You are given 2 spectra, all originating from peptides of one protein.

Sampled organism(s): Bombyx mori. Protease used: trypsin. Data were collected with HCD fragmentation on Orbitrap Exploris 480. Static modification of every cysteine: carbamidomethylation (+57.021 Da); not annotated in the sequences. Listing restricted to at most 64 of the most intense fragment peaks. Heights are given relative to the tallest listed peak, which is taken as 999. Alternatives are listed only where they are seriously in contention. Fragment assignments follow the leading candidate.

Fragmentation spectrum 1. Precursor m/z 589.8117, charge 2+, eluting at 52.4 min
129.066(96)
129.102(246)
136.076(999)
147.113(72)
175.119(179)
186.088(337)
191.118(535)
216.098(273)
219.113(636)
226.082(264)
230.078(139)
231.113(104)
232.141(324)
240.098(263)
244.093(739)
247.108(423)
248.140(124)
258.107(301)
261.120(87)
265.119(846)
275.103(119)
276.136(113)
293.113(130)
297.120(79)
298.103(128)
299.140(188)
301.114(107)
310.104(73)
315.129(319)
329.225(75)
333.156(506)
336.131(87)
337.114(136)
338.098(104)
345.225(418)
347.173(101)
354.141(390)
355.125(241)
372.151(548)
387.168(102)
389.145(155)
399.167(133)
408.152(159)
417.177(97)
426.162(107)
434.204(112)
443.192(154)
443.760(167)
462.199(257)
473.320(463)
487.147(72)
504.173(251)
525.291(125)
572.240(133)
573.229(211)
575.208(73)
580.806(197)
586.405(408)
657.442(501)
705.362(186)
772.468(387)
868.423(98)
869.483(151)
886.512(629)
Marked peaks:
175.119 y1
232.141 y2
345.225 y3
473.320 y4
586.405 y5
657.442 y6
329.225 y6 2+
772.468 y7
886.512 y8
443.760 y8 2+
525.291 y9 2+
293.113 b2
869.483 y8-NH3
275.103 b2-H2O
389.145 b3-H2O
504.173 b4-H2O
575.208 b5-H2O
265.119 a2
580.806 parent-H2O 2+
230.078 int. ND
301.114 int. NDA
136.076 imm(Y)
Matches:
#1 EYNDALKLGR, probability 99%

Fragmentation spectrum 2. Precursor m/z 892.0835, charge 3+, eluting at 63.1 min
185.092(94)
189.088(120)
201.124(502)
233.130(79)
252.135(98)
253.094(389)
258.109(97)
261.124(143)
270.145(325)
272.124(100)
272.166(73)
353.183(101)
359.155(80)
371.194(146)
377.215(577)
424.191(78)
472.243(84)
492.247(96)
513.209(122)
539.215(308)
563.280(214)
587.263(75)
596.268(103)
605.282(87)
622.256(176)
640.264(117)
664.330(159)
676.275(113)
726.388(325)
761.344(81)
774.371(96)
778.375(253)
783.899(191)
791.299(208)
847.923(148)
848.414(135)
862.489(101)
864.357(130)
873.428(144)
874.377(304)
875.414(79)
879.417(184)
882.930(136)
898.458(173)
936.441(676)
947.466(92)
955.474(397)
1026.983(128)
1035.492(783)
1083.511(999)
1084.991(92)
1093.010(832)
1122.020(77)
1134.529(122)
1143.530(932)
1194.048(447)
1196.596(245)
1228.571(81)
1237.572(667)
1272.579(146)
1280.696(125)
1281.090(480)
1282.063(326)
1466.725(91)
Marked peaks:
377.215 y3
492.247 y4
563.280 y5
664.330 y6
778.375 y7
879.417 y8
936.441 y9
1083.511 y10
1196.596 y11
726.388 y13 2+
783.899 y14 2+
847.923 y15 2+
898.458 y16 2+
955.474 y17 2+
1035.492 y18 2+
1093.010 y19 2+
1143.530 y20 2+
1194.048 y21 2+
1237.572 y22 2+
1281.090 y23 2+
201.124 b2
605.282 b6
761.344 y7-NH3
1026.983 y18-NH3 2+
1134.529 y20-H2O 2+
1228.571 y22-H2O 2+
1272.579 y23-NH3 2+
270.145 b3-H2O
371.194 b4-H2O
472.243 b5-H2O
587.263 b6-H2O
189.088 int. ST
Matches:
#1 LSSTTDCNTQDRVIFGTNTADTTR, probability 99%

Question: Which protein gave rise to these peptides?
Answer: Low molecular mass lipoprotein 4 (LP4, Q00801).

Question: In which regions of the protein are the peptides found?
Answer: LSSTTDCNTQDRVIFGTNTADTTR (178-201), EYNDALKLGR (223-232).

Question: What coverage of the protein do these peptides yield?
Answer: The protein has 263 residues and they cover 34 of them (13%).